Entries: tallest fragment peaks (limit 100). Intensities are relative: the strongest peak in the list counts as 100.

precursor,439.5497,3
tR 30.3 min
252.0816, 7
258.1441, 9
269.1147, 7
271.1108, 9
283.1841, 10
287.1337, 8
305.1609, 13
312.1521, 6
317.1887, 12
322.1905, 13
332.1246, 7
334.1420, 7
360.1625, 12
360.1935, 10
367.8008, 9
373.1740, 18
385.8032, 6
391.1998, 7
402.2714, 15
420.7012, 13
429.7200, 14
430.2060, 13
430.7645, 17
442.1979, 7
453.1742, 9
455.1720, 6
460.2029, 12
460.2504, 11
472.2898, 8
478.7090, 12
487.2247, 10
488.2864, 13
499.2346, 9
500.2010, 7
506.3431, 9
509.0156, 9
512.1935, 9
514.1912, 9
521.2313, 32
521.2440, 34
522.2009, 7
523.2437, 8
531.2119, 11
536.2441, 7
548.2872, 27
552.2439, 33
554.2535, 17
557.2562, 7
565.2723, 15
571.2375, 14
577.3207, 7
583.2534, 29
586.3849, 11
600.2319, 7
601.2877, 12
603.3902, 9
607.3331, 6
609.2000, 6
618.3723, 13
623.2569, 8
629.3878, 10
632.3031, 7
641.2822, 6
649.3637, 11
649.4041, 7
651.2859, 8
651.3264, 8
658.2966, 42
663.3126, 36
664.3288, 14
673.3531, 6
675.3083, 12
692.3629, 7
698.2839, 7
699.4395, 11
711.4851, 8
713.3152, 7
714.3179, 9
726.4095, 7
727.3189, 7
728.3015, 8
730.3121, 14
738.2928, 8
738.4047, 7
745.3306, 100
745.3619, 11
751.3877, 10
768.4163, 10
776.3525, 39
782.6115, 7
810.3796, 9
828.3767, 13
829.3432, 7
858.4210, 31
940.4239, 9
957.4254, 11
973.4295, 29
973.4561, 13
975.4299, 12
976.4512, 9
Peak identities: 258.1441 y2-H2O | 373.1740 y6^2 | 420.7012 y7-H2O^2 | 478.7090 y8-NH3^2 | 487.2247 y8^2 | 512.1935 internal HMNE | 521.2440 y4 | 641.2822 y5-NH3 | 658.2966 y5 | 727.3189 y6-H2O | 728.3015 y6-NH3 | 745.3306 y6 | 858.4210 y7 | 973.4295 y8
Suggested sequence: VMIDLSHMNEK
Assignment confidence: confident, 99%
PTMs: none; Elemental formula: C55H93N15O18S2; Monoisotopic mass: 1315.6264 Da; Precursor error: +0.6 ppm; Backbone bonds with an ion: 5 of 10; Source protein: Renal dipeptidase family protein (BruAb2_0572, Q578E5); Neutral mass: 1315.627 Da; Order not shown by the fragments: V1-I3, M8-K11

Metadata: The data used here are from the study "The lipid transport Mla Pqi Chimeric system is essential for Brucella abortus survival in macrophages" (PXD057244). The specimen is from Brucella abortus. Experimental condition: material: cell lysate; extract: Strep-tag affinity pull-down of MpcA (MagStrep XT beads). The digesting enzyme was trypsin. Spectrometer: timsTOF Pro.